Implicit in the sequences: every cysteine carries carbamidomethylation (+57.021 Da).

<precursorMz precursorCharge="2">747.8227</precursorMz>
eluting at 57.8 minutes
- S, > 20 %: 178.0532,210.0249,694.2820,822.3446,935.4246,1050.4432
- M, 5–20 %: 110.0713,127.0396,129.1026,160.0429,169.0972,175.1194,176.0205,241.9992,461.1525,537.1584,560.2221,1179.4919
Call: VSEEDIQTCEER
Estimated confidence: 0.99
Formula: C58H95N17O27S | Calculated mass: 1493.6304 Da | Backbone bonds with an ion: 6 of 11 | Measured neutral mass: 1493.631 Da | Order not fixed by the main ion series: V1-E3, T8-E11
Peak annotations:
169.10,b2-H2O+
175.12,y1+
461.15,int SEED
560.22,b5+
694.28,y5+
822.34,y6+
935.42,y7+
1050.44,y8+
1179.49,y9+

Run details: The sample was taken from Arabidopsis thaliana. Sample details: strain: Col-0; material: flower buds. The peptides result from digestion with trypsin. Acquisition instrument: Q Exactive.